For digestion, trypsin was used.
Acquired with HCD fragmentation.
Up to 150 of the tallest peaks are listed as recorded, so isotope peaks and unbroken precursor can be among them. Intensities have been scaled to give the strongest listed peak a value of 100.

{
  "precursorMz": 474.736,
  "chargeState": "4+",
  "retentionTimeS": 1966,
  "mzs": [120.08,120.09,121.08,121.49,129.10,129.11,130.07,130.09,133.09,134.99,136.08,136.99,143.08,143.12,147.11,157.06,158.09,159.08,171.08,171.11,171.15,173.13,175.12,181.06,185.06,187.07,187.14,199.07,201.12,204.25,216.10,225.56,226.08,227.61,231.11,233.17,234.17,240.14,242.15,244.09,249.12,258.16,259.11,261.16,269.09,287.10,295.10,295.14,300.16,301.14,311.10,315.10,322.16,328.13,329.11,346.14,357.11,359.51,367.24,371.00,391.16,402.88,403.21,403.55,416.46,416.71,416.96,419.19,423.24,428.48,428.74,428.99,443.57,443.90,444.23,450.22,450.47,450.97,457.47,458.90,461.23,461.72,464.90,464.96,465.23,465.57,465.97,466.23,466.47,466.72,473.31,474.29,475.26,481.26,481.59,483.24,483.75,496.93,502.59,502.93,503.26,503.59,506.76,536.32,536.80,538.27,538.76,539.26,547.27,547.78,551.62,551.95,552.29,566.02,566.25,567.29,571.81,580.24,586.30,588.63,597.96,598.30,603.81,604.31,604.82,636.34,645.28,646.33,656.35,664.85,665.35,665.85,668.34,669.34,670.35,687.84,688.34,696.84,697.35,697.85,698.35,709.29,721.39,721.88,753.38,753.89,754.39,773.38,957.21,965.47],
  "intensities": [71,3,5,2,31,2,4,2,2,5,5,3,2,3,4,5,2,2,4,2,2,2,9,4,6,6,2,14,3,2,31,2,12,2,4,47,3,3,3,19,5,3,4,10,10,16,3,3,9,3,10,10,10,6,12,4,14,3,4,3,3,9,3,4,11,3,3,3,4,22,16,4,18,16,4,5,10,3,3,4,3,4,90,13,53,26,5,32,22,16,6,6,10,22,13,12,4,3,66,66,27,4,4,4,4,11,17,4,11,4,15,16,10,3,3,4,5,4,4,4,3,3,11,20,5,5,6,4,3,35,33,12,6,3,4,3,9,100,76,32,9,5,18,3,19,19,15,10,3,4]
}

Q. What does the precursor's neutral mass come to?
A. Computed: 1894.915 Da. Method: (m/z − 1.00728) × 4.

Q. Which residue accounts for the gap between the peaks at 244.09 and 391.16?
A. Difference 147.07, in line with phenylalanine (F) (residue mass 147.07).

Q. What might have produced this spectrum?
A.
1. NEFLGELQKKEEEM(ox)R - 0.99

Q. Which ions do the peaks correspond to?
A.
120.08 → Imm-F
121.08 → Imm-F isotope
143.12 → LG-CO internal
158.09 → y1-NH3
159.08 → GE-CO internal
171.11 → LG internal
175.12 → y1
187.07 → GE internal
216.10 → a2
226.08 → b2-H2O
233.17 → FL-CO internal
234.17 → FL-CO internal isotope
242.15 → LQ internal
244.09 → b2
258.16 → y2-CH4SO
261.16 → FL internal
300.16 → LGE internal
322.16 → y2
346.14 → y5-H2O 2+
391.16 → b3
402.88 → y9 3+
403.21 → y9 3+ isotope
403.55 → y9 3+ 2nd isotope
419.19 → y6 2+
464.90 → y11 3+
465.23 → y11 3+ isotope
465.57 → y11 3+ 2nd isotope
483.24 → y7 2+
483.75 → y7 2+ isotope
502.59 → y12 3+
502.93 → y12 3+ isotope
503.26 → y12 3+ 2nd isotope
503.59 → y12 3+ 3rd isotope
538.27 → y8-H2O 2+
538.76 → y8-NH3 2+
539.26 → y8-NH3 2+ isotope
547.27 → y8 2+
547.78 → y8 2+ isotope
551.62 → y13 3+
551.95 → y13 3+ isotope
552.29 → y13 3+ 2nd isotope
571.81 → y9-CH4SO 2+
580.24 → y4
603.81 → y9 2+
636.34 → y10-CH4SO 2+
645.28 → y5-CH4SO
664.85 → y11-CH4SO 2+
665.35 → y11-CH4SO 2+ isotope
665.85 → y11-CH4SO 2+ 2nd isotope
668.34 → y10 2+
687.84 → y11-H2O 2+
696.84 → y11 2+
697.35 → y11 2+ isotope
697.85 → y11 2+ 2nd isotope
698.35 → y11 2+ 3rd isotope
709.29 → y5
721.39 → y12-CH4SO 2+
721.88 → y12-CH4SO 2+ isotope
753.38 → y12 2+
773.38 → y6-CH4SO
965.47 → y7

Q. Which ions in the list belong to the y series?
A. y1, y2, y4, y5, y6, y7, y8, y9, y10, y11, y12 and y13.